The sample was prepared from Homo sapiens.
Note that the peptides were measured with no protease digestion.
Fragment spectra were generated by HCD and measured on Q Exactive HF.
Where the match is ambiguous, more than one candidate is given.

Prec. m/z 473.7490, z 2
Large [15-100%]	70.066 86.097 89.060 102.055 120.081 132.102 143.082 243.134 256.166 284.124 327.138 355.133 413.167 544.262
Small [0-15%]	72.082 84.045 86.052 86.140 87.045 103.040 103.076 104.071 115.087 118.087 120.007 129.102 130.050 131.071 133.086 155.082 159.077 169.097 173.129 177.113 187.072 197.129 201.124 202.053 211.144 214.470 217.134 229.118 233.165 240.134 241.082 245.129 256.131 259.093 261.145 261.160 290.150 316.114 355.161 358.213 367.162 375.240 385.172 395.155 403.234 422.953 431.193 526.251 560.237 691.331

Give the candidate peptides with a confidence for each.
- AALFPGEEL [95%]

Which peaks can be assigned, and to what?
70.066 [imm. P]; 84.045 [imm. E-H2O]; 86.097 [imm. L/I]; 102.055 [imm. E]; 115.087 [a2+]; 120.081 [imm. F]; 132.102 [y1+]; 143.082 [b2+]; 155.082 [PG internal]; 159.077 [GE-CO internal]; 187.072 [GE internal]; 217.134 [FP-CO internal]; 233.165 [LF-CO internal]; 241.082 [EE-H2O internal]; 243.134 [y2-H2O+]; 245.129 [FP internal]; 256.166 [b3+]; 259.093 [EE internal]; 261.145 [y2+]; 261.160 [LF internal]; 284.124 [PGE internal]; 316.114 [GEE internal]; 358.213 [LFP internal]; 375.240 [a4+]; 403.234 [b4+]; 413.167 [PGEE internal]; 431.193 [FPGE internal]; 526.251 [y5-H2O+]; 544.262 [y5+]; 691.331 [y6+]